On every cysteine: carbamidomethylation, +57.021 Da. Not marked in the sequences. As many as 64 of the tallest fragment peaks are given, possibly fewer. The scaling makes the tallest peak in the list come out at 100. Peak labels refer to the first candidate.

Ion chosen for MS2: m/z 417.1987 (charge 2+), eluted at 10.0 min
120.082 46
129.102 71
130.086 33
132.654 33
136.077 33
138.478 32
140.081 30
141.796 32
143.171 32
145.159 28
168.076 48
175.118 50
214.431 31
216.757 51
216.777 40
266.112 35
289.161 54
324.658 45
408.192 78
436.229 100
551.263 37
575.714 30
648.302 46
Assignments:
175.12: y1 +R
289.16: y2 +N
436.23: y3 +F
324.66: y5²⁺ +PD
168.08: b2-H2O
266.11: b3-NH3
408.19: prec-H2O²⁺
120.08: immonium F
Candidate: QGPDFNR (secure)
Matched intensity: 45% | Backbone bonds with an ion: 4 of 6 | From protein: Uncharacterized protein (H312_01270, A0A059F2P5)

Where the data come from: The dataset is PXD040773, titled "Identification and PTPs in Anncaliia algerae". Source species: Anncaliia algerae. The study sought new polar tube proteins of the microsporidian Anncaliia algerae. Polar tubes were purified from germinated spores, and their proteins were extracted in three ways (total extract, SDS extract, and sequential SDS then DTT extract) and identified by LC-MS/MS. Recorded for this sample: material: purified polar tubes from germinated spores; extract: sequential extract: 2.5% SDS, then 2.5% SDS with 100 mM DTT. The protease used was trypsin. The fragmentation method was HCD, and the measurements were made on Q Exactive HF.